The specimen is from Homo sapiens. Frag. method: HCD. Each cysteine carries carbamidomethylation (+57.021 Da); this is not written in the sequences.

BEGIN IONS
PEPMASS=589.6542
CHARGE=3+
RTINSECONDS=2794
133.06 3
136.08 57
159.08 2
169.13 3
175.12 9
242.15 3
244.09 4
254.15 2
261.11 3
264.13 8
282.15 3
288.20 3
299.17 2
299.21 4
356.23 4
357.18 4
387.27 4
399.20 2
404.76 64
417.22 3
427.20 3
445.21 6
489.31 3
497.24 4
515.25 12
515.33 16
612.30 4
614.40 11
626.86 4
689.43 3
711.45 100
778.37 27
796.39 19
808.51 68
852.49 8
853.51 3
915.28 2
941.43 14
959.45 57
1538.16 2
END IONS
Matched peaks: y1 (175.12) | y2 (288.20) | y3 (387.27) | y4 (515.33) | y5 (614.40) | y6 (711.45) | y6²⁺ (356.23) | y7 (808.51) | y7²⁺ (404.76) | y11²⁺ (626.86) | b2 (159.08) | b5 (515.25) | b6 (612.30) | b8 (796.39) | b9 (959.45) | b3-H2O (254.15) | b5-H2O (497.24) | b8-H2O (778.37) | b9-H2O (941.43) | LQ internal (242.15) | QD internal (244.09) | PPS-H2O internal (264.13) | PPS internal (282.15) | LQD internal (357.18) | PPSY internal (445.21) | imm. Y (136.08)
Top hit: ASLQDPPSYPPVQVIR
Match confidence: 0.99
Other candidates: none
Monoisotopic mass: 1765.9363 Da; Protein: Transmembrane protein 44 (TMEM44, Q2T9K0)